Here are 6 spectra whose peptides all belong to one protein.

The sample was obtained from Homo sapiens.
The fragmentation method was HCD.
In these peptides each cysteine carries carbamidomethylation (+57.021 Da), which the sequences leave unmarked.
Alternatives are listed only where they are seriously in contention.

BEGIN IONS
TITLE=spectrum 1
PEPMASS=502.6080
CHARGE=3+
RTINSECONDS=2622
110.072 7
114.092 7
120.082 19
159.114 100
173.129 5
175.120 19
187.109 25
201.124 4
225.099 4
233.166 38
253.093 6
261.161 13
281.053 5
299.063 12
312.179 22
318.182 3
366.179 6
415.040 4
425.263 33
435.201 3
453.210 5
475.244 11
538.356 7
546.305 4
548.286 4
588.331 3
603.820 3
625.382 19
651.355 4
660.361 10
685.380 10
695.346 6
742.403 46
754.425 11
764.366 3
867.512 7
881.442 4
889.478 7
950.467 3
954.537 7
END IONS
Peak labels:
175.120,y1 +R
312.179,y2 +H
425.263,y3 +I
625.382,y5 +SL
754.425,y6 +E
867.512,y7 +L
954.537,y8 +S
546.305,y9^2+ +H
603.820,y10^2+ +D
660.361,y11^2+ +L
187.109,b2 +SV
881.442,b8
651.355,y11-H2O^2+
950.467,b9-H2O
159.114,a2
173.129,internal-SL-CO
201.124,internal-SL
225.099,internal-HS
253.093,internal-DH
366.179,internal-LDH
453.210,internal-LDHS
110.072,immonium H
Candidate peptides:
1) SVLDHSLESLIHR: 0.99

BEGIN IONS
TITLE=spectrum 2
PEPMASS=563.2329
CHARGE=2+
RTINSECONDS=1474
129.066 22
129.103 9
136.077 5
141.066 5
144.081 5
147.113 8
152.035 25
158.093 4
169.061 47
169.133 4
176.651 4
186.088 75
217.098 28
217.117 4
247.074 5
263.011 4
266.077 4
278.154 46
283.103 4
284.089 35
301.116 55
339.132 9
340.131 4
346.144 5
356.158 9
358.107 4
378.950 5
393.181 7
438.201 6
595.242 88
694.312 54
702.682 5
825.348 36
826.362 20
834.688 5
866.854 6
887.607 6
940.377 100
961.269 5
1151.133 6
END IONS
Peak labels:
147.113,y1 +K
278.154,y2 +M
393.181,y3 +D
595.242,y5 +SD
694.312,y6 +V
825.348,y7 +M
940.377,y8 +D
186.088,b2 +GQ
301.116,b3 +D
129.103,y1-H2O
169.061,b2-NH3
283.103,b3-H2O
284.089,b3-NH3
158.093,a2
247.074,internal-DM
346.144,internal-DMV
Candidate peptides:
1) GQDMVSDDMK: 0.99

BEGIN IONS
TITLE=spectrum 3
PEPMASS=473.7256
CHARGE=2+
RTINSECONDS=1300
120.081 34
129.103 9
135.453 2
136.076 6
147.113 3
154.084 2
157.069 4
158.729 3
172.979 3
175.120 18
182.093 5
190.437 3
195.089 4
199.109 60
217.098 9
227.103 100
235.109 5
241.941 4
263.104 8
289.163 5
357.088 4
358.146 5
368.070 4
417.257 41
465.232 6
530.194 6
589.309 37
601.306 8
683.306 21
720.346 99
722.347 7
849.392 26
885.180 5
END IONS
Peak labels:
175.120,y1 +R
289.163,y2 +N
417.257,y3 +K
589.309,y5 +GD
720.346,y6 +M
849.392,y7 +E
227.103,b2 +PE
358.146,b3 +M
530.194,b5 +GD
199.109,a2
Candidate peptides:
1) PEMGDKNR: 0.99

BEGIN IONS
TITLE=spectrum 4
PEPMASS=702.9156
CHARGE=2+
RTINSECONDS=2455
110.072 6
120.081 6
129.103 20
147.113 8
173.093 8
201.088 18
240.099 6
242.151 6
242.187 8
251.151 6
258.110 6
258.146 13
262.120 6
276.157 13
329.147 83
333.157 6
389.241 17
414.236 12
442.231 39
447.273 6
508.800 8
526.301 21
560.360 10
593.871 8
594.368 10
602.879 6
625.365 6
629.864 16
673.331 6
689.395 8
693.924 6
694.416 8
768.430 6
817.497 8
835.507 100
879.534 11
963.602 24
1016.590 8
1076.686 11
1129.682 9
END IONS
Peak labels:
147.113,y1 +K
276.157,y2 +E
389.241,y3 +L
526.301,y4 +H
625.365,y5 +V
835.507,y7 +PL
963.602,y8 +K
1076.686,y9 +L
602.879,y10^2+ +Q
201.088,b2 +AE
329.147,b3 +Q
442.231,b4 +L
879.534,b8
1016.590,b9 +H
508.800,b9^2+
1129.682,b10 +L
629.864,b11^2+ +E
129.103,y1-H2O
258.146,y2-H2O
817.497,y7-H2O
593.871,y10-H2O^2+
594.368,y10-NH3^2+
173.093,a2
414.236,a4
240.099,internal-EQ-H2O
242.151,internal-QL
242.187,internal-LK
251.151,internal-HL
258.110,internal-EQ
447.273,internal-PLVH
560.360,internal-PLVHL
110.072,immonium H
Candidate peptides:
1) AEQLKPLVHLEK: 0.99

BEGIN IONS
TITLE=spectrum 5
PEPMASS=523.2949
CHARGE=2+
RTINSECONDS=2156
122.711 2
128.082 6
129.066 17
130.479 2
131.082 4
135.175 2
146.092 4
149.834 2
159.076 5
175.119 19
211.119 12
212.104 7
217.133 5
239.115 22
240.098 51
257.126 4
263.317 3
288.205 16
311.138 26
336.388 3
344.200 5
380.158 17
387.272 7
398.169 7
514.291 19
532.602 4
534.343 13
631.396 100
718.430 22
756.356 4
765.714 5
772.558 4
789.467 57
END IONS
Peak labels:
175.119,y1 +R
288.205,y2 +L
387.272,y3 +V
534.343,y4 +F
631.396,y5 +P
718.430,y6 +S
789.467,y7 +A
257.126,b2 +QQ
239.115,b2-H2O
240.098,b2-NH3
311.138,b3-NH3
398.169,b4-NH3
514.291,precursor-H2O^2+
131.082,internal-AS-CO
159.076,internal-AS
344.200,internal-PFV
Candidate peptides:
1) QQASPFVLR: 0.99

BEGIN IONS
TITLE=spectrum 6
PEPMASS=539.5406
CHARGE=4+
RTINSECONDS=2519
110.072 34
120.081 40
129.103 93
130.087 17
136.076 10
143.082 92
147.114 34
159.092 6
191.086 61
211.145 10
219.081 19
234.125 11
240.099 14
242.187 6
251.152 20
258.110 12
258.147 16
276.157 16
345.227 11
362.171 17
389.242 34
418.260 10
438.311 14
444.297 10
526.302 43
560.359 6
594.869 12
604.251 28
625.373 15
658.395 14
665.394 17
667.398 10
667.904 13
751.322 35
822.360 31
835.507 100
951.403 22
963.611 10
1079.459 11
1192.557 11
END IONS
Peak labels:
147.114,y1 +K
276.157,y2 +E
389.242,y3 +L
526.302,y4 +H
625.373,y5 +V
835.507,y7 +PL
418.260,y7^2+
963.611,y8 +K
667.398,y11^2+ +EQL
604.251,b5
751.322,b6 +F
822.360,b7 +A
951.403,b8 +E
1079.459,b9 +Q
1192.557,b10 +L
129.103,y1-H2O
130.087,y1-NH3
258.147,y2-H2O
658.395,y11-H2O^2+
211.145,internal-PL
240.099,internal-EQ-H2O
242.187,internal-LK
251.152,internal-HL
258.110,internal-EQ
438.311,internal-KPLV
560.359,internal-PLVHL
110.072,immonium H
120.081,immonium F
667.904,y11^2+ isotope
Candidate peptides:
1) DDMKNFAEQLKPLVHLEK: 0.90

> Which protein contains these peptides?
Mediator of RNA polymerase II transcription subunit 18 (MED18, Q9BUE0).

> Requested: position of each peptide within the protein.
SVLDHSLESLIHR (26-38), QQASPFVLR (63-71), PEMGDKNR (91-98), GQDMVSDDMK (178-187), DDMKNFAEQLKPLVHLEK (184-201), AEQLKPLVHLEK (190-201).

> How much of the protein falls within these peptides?
54 of its 208 residues (26%).